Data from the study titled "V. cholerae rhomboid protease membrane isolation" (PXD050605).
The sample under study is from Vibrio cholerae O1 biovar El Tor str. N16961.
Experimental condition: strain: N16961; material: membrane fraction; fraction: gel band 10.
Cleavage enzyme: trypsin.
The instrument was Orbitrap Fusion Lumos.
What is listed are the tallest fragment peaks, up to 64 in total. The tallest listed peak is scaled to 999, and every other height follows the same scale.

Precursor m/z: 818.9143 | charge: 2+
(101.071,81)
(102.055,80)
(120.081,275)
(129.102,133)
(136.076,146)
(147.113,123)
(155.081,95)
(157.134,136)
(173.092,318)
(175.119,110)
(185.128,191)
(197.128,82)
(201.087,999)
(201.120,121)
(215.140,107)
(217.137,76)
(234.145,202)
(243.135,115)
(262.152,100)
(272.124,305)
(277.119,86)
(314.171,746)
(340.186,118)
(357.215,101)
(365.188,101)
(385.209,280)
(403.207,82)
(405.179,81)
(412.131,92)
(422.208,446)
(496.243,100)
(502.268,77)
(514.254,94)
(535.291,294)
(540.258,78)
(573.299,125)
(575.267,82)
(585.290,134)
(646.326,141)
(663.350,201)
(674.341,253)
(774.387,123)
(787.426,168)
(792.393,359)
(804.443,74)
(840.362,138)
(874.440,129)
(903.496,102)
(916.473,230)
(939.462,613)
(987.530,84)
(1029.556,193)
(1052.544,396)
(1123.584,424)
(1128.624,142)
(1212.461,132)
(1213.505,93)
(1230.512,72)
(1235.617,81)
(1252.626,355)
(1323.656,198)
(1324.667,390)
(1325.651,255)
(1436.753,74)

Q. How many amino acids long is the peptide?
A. The peptide has 15 residues.

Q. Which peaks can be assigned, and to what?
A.
147.113,y1 +K
234.145,y2 +S
365.188,y3 +M
422.208,y4 +G
535.291,y5 +L
663.350,y6 +Q
792.393,y7 +E
939.462,y8 +F
1052.544,y9 +L
1123.584,y10 +A
1252.626,y11 +E
1323.656,y12 +A
1436.753,y13 +L
201.087,b2 +AE
314.171,b3 +L
385.209,b4 +A
514.254,b5 +E
585.290,b6 +A
129.102,y1-H2O
405.179,y4-NH3
646.326,y6-NH3
774.387,y7-H2O
496.243,b5-H2O
173.092,a2
357.215,a4
157.134,internal LA-CO
185.128,internal LA
215.140,internal EL-CO
243.135,internal EL
272.124,internal AEA
277.119,internal FE
101.071,Imm-Q
102.055,Imm-E
120.081,Imm-F

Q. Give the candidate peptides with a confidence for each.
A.
1. AELAEALFEQLGMSK, probability 0.99
Likely co-fragmented peptide: HSIMENQMDGSVVLEITAETPR (3+), giving y1 175.119, y5 573.299, y7 787.426, y8 916.473, y9 1029.556, y10 1128.624